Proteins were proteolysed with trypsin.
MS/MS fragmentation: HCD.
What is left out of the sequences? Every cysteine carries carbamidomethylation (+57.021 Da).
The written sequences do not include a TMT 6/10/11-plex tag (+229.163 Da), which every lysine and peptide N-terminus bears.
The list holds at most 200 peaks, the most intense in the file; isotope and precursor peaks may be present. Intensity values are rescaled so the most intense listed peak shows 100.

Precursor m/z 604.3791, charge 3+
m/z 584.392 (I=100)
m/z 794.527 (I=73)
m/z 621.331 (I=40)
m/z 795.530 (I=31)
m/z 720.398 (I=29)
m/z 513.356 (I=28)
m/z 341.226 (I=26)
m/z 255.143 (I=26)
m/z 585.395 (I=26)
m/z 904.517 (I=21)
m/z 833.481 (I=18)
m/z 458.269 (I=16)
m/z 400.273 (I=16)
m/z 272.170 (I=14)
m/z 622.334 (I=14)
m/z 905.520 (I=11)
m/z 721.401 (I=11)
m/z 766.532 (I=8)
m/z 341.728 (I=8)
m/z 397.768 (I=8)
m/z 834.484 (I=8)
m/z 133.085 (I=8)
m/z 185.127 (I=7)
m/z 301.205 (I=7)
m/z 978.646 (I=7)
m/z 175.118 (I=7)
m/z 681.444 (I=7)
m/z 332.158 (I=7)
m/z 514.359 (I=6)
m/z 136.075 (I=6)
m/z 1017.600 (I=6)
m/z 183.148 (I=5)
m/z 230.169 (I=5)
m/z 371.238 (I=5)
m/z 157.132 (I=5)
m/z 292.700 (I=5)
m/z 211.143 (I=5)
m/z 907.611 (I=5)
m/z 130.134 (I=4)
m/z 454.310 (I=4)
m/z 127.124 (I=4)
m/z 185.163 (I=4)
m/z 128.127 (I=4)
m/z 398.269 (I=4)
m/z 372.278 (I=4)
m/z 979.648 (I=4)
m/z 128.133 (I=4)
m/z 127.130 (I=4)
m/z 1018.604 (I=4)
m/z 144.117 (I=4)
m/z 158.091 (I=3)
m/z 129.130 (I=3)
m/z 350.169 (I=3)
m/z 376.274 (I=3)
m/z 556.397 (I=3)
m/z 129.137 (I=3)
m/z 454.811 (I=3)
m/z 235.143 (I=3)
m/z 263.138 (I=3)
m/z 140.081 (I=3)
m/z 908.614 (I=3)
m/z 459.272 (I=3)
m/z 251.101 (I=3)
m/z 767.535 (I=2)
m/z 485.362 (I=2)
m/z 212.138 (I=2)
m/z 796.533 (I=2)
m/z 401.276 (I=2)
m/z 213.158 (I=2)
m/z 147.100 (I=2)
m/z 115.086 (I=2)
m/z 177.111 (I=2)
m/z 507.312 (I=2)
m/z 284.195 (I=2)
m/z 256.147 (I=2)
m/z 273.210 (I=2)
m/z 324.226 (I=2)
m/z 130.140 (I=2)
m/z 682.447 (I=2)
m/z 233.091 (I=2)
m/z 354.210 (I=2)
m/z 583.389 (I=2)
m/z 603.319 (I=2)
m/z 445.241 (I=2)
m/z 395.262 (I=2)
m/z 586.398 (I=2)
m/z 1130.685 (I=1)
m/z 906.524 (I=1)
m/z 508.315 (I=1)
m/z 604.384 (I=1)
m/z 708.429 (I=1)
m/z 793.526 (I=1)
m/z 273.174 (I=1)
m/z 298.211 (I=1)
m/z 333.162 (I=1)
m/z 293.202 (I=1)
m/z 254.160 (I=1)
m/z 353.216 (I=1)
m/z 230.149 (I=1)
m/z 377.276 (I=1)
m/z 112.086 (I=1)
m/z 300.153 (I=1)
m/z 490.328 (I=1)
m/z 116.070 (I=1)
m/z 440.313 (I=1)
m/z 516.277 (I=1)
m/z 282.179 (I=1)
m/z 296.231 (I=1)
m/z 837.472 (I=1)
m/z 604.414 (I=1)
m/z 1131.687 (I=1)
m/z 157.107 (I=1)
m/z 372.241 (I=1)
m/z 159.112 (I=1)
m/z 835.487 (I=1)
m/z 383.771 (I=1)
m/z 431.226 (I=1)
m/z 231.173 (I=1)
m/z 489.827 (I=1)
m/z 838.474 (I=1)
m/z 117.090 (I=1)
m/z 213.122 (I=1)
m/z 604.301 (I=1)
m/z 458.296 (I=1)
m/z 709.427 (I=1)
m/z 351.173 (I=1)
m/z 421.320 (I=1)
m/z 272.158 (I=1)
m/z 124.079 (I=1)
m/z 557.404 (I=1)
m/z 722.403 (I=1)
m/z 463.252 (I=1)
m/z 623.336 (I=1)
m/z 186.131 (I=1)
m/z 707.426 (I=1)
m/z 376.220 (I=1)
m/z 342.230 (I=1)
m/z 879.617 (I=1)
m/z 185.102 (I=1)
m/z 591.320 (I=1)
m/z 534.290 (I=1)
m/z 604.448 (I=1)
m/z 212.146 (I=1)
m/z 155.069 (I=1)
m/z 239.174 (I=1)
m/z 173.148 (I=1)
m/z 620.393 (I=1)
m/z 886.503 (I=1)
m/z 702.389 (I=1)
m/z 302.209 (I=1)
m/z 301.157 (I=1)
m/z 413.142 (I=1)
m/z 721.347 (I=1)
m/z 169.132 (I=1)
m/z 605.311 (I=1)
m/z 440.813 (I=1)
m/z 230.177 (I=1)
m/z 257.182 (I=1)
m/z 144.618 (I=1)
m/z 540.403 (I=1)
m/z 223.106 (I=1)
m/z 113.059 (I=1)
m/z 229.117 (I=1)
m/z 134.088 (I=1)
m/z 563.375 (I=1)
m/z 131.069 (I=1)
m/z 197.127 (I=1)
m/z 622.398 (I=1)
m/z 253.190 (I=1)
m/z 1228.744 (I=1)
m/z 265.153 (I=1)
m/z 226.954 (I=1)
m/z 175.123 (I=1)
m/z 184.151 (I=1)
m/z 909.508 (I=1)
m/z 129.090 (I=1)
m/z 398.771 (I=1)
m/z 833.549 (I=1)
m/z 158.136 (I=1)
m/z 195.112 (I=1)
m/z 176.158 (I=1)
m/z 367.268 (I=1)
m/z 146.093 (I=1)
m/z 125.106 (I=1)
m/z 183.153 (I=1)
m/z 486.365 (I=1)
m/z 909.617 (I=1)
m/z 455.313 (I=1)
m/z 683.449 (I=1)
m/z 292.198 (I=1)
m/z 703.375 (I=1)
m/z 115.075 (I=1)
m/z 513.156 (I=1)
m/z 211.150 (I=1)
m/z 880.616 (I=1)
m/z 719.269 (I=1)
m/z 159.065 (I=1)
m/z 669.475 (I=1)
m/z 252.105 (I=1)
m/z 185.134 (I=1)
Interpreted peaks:
| m/z | ion |
|---|---|
| 175.12 | y1 +R |
| 272.17 | y2 +P |
| 371.24 | y3 +V |
| 458.27 | y4 +S |
| 621.33 | y5 +Y |
| 720.40 | y6 +V |
| 833.48 | y7 +L |
| 904.52 | y8 +A |
| 1017.60 | y9 +I |
| 1130.69 | y10 +L |
| 301.21 | b1 +A |
| 400.27 | b2 +V |
| 513.36 | b3 +L |
| 584.39 | b4 +A |
| 681.44 | b5 +P |
| 794.53 | b6 +L |
| 907.61 | b7 +I |
| 978.65 | b8 +A |
| 157.11 | y1-H2O |
| 158.09 | y1-NH3 |
| 254.16 | y2-H2O |
| 255.14 | y2-NH3 |
| 354.21 | y3-NH3 |
| 702.39 | y6-H2O |
| 703.38 | y6-NH3 |
| 886.50 | y8-H2O |
| 273.21 | a1 |
| 372.28 | a2 |
| 485.36 | a3 |
| 556.40 | a4 |
| 766.53 | a6 |
| 879.62 | a7 |
| 157.13 | internal LA-CO |
| 169.13 | internal VP-CO |
| 183.15 | internal PL-CO |
| 185.13 | internal LA |
| 185.16 | internal VL-CO |
| 197.13 | internal VP |
| 211.14 | internal PL |
| 213.16 | internal VL |
| 223.11 | internal YS-CO |
| 233.09 | internal YS-H2O |
| 235.14 | internal VY-CO |
| 251.10 | internal YS |
| 263.14 | internal VY |
| 282.18 | internal LAP |
| 284.20 | internal VLA |
| 298.21 | internal LIA |
| 324.23 | internal PLI |
| 332.16 | internal VYS-H2O |
| 350.17 | internal VYS |
| 376.22 | internal LVY |
| 395.26 | internal LAPL |
| 463.25 | internal LVYS |
| 112.09 | R-NH3 immonium |
| 136.08 | Y immonium |
| 230.17 | tag ion |
| 127.12 | reporter ion |
| 127.13 | reporter ion |
| 128.13 | reporter ion |
| 128.13 | reporter ion |
| 129.13 | reporter ion |
| 129.14 | reporter ion |
| 130.13 | reporter ion |
| 130.14 | reporter ion |
| 158.14 | internal LA-CO 13C |
| 184.15 | internal PL-CO 13C |
| 186.13 | internal LA 13C |
| 212.15 | internal PL 13C |
| 231.17 | tag ion 13C |
| 252.11 | internal YS 13C |
| 256.15 | y2-NH3 13C |
| 273.17 | y2 13C |
| 302.21 | b1 13C |
| 333.16 | internal VYS-H2O 13C |
| 351.17 | internal VYS 13C |
| 372.24 | y3 13C |
| 401.28 | b2 13C |
| 459.27 | y4 13C |
| 486.37 | a3 13C |
| 514.36 | b3 13C |
| 557.40 | a4 13C |
| 585.40 | b4 13C |
| 586.40 | b4 13C2 |
| 622.33 | y5 13C |
| 623.34 | y5 13C2 |
| 682.45 | b5 13C |
| 683.45 | b5 13C2 |
| 721.40 | y6 13C |
| 722.40 | y6 13C2 |
| 767.54 | a6 13C |
| 795.53 | b6 13C |
| 796.53 | b6 13C2 |
| 834.48 | y7 13C |
| 835.49 | y7 13C2 |
| 880.62 | a7 13C |
| 905.52 | y8 13C |
| 906.52 | y8 13C2 |
| 908.61 | b7 13C |
| 909.62 | b7 13C2 |
| 979.65 | b8 13C |
| 1018.60 | y9 13C |
| 1131.69 | y10 13C |
Peptide: AVLAPLIALVYSVPR [99%]
Precursor error: -7.1 ppm | Matched intensity: 83% | Residues whose order the peaks leave open: none